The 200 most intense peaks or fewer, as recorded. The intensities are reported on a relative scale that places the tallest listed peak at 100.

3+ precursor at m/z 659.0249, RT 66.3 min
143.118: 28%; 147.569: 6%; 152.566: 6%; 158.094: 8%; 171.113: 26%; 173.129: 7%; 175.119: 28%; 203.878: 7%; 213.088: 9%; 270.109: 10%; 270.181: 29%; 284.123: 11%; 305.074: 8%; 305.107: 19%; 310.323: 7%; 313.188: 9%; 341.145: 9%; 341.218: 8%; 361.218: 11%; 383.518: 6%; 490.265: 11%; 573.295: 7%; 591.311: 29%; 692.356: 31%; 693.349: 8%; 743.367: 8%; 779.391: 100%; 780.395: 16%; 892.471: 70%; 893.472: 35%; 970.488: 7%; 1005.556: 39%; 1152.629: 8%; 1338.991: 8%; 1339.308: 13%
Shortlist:
  GLVAAAGPDAFIISTTESVR	0.99
PTMs: none; Formula: C87H143N23O29; Monoisotopic mass: 1974.0422 Da; Precursor error: +5.4 ppm; Share of listed intensity explained: 84%; Bonds covered: 12 of 19; Observed mass: 1974.053 Da; Residues whose order the peaks leave open: G1-L2, A5-A10, S18-V19
Matched peaks: a2 (143.118); y1-NH3 (158.094); b2 (171.113); y1 (175.119); internal PD (213.088); internal GPD (270.109); b3 (270.181); internal PDA (284.123); internal VAAA (313.188); internal AGPD (341.145); b4 (341.218); y3 (361.218); y4 (490.265); y5-H2O (573.295); y5 (591.311); y6 (692.356); y7 (779.391); y7 isotope (780.395); y8 (892.471); y8 isotope (893.472); b11 (970.488); y9 (1005.556); y10 (1152.629)

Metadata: In terms of species, the sample is from Sordaria macrospora. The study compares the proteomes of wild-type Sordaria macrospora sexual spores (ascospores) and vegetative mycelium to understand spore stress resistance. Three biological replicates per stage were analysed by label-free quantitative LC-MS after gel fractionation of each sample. Recorded for this sample: genotype: wild type; medium: SWG medium. Digestion: trypsin. MS instrument: Q Exactive HF | fragmentation: HCD.